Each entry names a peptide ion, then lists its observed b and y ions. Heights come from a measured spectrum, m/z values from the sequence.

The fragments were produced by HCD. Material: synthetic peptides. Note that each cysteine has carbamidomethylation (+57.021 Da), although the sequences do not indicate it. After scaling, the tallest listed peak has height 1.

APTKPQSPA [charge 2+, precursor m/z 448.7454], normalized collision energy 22
169.097: 0.16 b2 | 187.108: 0.60 y2 |
270.145: 0.03 b3 | 274.140: 0.14 y3 |
355.695: 0.11 b7^2 | 364.701: 0.04 y7^2 |
398.240: 0.05 b4 | 404.222: 0.19 b8^2 |
413.227: 1.00 y8^2 | 499.251: 0.12 y5 |
623.351: 0.11 b6 | 627.346: 0.09 y6 |
710.383: 0.52 b7 | 728.394: 0.44 y7 |
825.446: 0.08 y8

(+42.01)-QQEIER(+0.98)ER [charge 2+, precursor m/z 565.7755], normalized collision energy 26
175.119: 0.46 y1 | 299.135: 0.22 b2 |
304.162: 0.18 y2 | 428.178: 0.56 b3 |
461.247: 0.25 y3 | 480.741: 0.52 y7^2 |
590.289: 0.84 y4 | 703.373: 0.69 y5 |
832.416: 0.73 y6 | 960.474: 1.00 y7

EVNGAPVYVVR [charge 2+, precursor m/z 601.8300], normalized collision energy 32
175.119: 0.07 y1 | 229.118: 0.05 b2 |
274.187: 0.02 y2 | 366.724: 0.09 y6^2 |
373.256: 0.03 y3 | 400.183: 0.02 b4 |
536.319: 0.11 y4 | 635.388: 0.04 y5 |
732.440: 1.00 y6 | 803.477: 0.07 y7 |
860.499: 0.17 y8 | 974.542: 0.31 y9

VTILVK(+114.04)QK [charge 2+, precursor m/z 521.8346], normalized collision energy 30
147.113: 0.04 y1 | 201.123: 0.64 b2 |
275.171: 0.10 y2 | 314.207: 0.09 b3 |
365.235: 0.05 y5^2 | 421.777: 0.09 y6^2 |
427.292: 0.08 b4 | 472.300: 0.03 y7^2 |
517.309: 0.43 y3 | 526.360: 0.02 b5 |
616.378: 0.78 y4 | 729.462: 1.00 y5 |
842.546: 0.72 y6 | 943.594: 0.21 y7

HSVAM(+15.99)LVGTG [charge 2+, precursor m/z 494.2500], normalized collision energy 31
177.087: 0.26 y2 | 225.098: 0.09 b2 |
234.108: 0.17 y3 | 271.623: 0.55 b5^2 |
324.167: 0.05 b3 | 328.165: 0.19 b6^2 |
377.699: 0.08 b7^2 | 395.204: 0.10 b4 |
406.210: 0.08 b8^2 | 456.734: 0.05 b9^2 |
542.239: 0.71 b5 | 655.323: 1.00 b6 |
754.392: 0.45 b7 | 811.413: 0.22 b8

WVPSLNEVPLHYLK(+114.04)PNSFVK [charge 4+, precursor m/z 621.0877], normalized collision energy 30
147.113: 0.08 y1 | 246.181: 0.04 y2 |
286.155: 0.26 b2 | 346.192: 0.04 y6^2 |
393.250: 0.02 y3 | 467.261: 0.02 y7^2 |
470.240: 0.02 b4 | 480.282: 0.04 y4 |
519.624: 0.07 y12^3 | 583.324: 0.04 b5 |
594.325: 0.02 y5 | 605.335: 0.04 y9^2 |
673.864: 0.26 y10^2 | 691.377: 0.32 y6 |
697.367: 0.07 b6 | 730.406: 0.04 y11^2 |
732.732: 0.54 y18^3 | 778.933: 1.00 y12^2 |
826.409: 0.13 b7 | 828.467: 0.15 y13^2 |
892.988: 0.07 y14^2 | 933.515: 0.09 y7 |
950.010: 0.11 y15^2 | 1006.552: 0.09 y16^2 |
1046.599: 0.08 y8 | 1050.068: 0.08 y17^2 |
1209.663: 0.09 y9 | 1346.722: 0.01 y10 |
1556.858: 0.02 y12

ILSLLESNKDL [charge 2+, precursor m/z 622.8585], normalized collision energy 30
132.102: 0.07 y1 | 227.175: 0.77 b2 |
247.129: 0.09 y2 | 314.207: 0.52 b3 |
375.224: 0.14 y3 | 409.716: 0.03 y7^2 |
427.292: 0.18 b4 | 489.267: 0.13 y4 |
540.376: 0.04 b5 | 557.311: 0.06 b10^2 |
566.316: 0.01 y10^2 | 576.299: 0.32 y5 |
669.418: 0.01 b6 | 705.341: 0.44 y6 |
818.425: 0.51 y7 | 931.509: 0.18 y8 |
1018.542: 1.00 y9 | 1113.615: 0.11 b10 |
1131.626: 0.17 y10

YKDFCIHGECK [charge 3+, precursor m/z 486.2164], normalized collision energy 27
147.113: 0.04 y1 | 292.166: 0.09 b2 |
307.143: 0.13 y2 | 315.637: 0.07 y5^2 |
357.649: 0.01 b5^2 | 372.179: 0.01 y6^2 |
407.193: 0.03 b3 | 436.186: 0.01 y3 |
452.194: 0.09 y7^2 | 482.721: 0.04 b7^2 |
493.208: 0.21 y4 | 525.728: 0.19 y8^2 |
575.753: 0.05 b9^2 | 583.242: 1.00 y9^2 |
630.266: 0.17 y5 | 647.289: 0.34 y10^2 |
655.768: 0.01 b10^2 | 714.292: 0.02 b5 |
743.350: 0.06 y6 | 827.376: 0.02 b6 |
903.381: 0.05 y7 | 1050.450: 0.01 y8 |
1165.476: 0.01 y9

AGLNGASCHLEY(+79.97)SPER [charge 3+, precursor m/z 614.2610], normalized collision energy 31
129.066: 0.07 b2 | 175.119: 0.13 y1 |
242.150: 0.15 b3 | 356.193: 0.04 b4 |
401.214: 0.10 y3 | 487.205: 0.01 y7^2 |
488.246: 0.11 y4 | 555.734: 0.23 y8^2 |
635.750: 0.15 y9^2 | 679.266: 0.44 y10^2 |
714.784: 0.23 y11^2 | 731.276: 0.20 y5 |
743.295: 0.95 y12^2 | 800.317: 1.00 y13^2 |
856.859: 0.06 y14^2 | 860.319: 0.31 y6 |
885.369: 0.13 y15^2 | 973.403: 0.26 y7 |
1110.462: 0.11 y8 | 1357.524: 0.04 y10

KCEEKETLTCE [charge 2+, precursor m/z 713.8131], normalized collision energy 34
148.060: 0.15 y1 | 289.133: 0.12 b2 |
308.091: 1.00 y2 | 409.139: 0.32 y3 |
418.175: 0.08 b3 | 453.205: 0.06 b7^2 |
509.747: 0.08 b8^2 | 547.218: 0.11 b4 |
560.271: 0.06 b9^2 | 640.286: 0.12 b10^2 |
675.313: 0.15 b5 | 804.356: 0.10 b6 |
880.408: 0.05 y7 | 905.403: 0.15 b7 |
1009.451: 0.05 y8 | 1018.487: 0.24 b8 |
1119.535: 0.25 b9 | 1138.493: 0.07 y9 |
1298.524: 0.11 y10

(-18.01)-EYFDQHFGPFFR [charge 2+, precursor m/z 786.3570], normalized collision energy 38
175.119: 0.37 y1 | 275.103: 0.04 b2 |
322.187: 0.13 y2 | 422.171: 0.18 b3 |
454.232: 0.13 y7^2 | 469.256: 0.04 y3 |
537.198: 0.14 b4 | 566.309: 0.27 y4 |
575.775: 0.01 y9^2 | 623.330: 1.00 y5 |
665.257: 0.01 b5 | 770.398: 0.90 y6 |
802.315: 0.09 b6 | 907.457: 0.30 y7 |
949.384: 0.03 b7 | 1006.405: 0.04 b8 |
1035.516: 0.07 y8 | 1150.543: 0.06 y9 |
1297.611: 0.01 y10